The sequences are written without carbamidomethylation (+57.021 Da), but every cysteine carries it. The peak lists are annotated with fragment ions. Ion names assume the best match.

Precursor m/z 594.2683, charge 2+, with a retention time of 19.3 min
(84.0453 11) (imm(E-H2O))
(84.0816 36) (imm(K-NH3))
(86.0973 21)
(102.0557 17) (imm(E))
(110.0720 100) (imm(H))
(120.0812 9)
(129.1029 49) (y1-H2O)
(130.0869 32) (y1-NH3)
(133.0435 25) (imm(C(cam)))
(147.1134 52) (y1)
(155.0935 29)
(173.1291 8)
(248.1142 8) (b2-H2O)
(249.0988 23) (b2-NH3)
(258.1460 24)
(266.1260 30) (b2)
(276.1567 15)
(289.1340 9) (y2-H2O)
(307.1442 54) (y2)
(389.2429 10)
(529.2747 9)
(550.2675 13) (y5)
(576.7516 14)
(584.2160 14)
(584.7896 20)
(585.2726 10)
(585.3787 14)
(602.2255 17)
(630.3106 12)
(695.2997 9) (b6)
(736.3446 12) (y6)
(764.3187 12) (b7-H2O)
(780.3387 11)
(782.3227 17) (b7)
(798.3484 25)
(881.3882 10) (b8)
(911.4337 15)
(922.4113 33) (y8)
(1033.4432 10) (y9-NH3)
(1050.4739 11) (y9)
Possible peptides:
1) HQGEWGSVCK | 99%
Molecular formula: C50H74N16O16S; Precursor mass error: +2.6 ppm; Share of listed intensity explained: 67%; Cleavages seen: 8 of 9; Neutral mass: 1186.522 Da

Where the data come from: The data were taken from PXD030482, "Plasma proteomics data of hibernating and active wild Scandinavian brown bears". Sample species: Ursus arctos arctos. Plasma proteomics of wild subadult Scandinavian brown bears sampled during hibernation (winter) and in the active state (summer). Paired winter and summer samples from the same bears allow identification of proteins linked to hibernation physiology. Sample details: material: blood plasma (EDTA); extract: 50K MWCO filter permeate. The enzyme used for digestion was trypsin. Note that the data were acquired on Q Exactive HF with HCD fragmentation.